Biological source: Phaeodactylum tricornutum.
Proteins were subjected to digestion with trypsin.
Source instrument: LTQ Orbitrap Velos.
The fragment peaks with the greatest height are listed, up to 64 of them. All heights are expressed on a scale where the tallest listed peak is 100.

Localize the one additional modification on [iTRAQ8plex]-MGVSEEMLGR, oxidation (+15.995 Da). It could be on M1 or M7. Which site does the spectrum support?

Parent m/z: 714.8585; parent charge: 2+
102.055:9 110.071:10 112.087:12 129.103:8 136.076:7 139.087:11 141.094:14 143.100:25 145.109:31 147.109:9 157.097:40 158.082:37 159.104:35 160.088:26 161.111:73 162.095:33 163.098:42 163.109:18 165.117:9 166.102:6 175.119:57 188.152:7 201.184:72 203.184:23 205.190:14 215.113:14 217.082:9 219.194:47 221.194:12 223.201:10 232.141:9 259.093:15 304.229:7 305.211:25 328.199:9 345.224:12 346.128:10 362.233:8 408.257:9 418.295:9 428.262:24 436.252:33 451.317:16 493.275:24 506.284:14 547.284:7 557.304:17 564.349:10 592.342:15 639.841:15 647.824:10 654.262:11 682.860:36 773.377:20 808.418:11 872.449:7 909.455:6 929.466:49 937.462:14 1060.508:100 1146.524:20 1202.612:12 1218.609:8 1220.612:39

Result: site M7, [iTRAQ8plex]-MGVSEEM[Oxidation]LGR. Agreement with b(1) at 436.252, b(2) at 493.275 and b(3) at 592.342 is found for M7 but not for M1.

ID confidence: 0.99
Marked peaks: 175.119 -> y(1) | 232.141 -> y(2) | 345.224 -> y(3) | 436.252 -> b(1) | 493.275 -> b(2) | 592.342 -> b(3) | 808.418 -> b(5) | 937.462 -> b(6) | 215.113 -> y(2)-NH3 | 328.199 -> y(3)-NH3 | 428.262 -> y(4)-CH4SO | 557.304 -> y(5)-CH4SO | 773.377 -> y(7)-CH4SO | 872.449 -> y(8)-CH4SO | 929.466 -> y(9)-CH4SO | 408.257 -> a(1) | 564.349 -> a(3) | 682.860 -> precursor-CH4SO++ | 102.055 -> immonium E | 112.087 -> immonium R-NH3 | 305.211 -> tag ion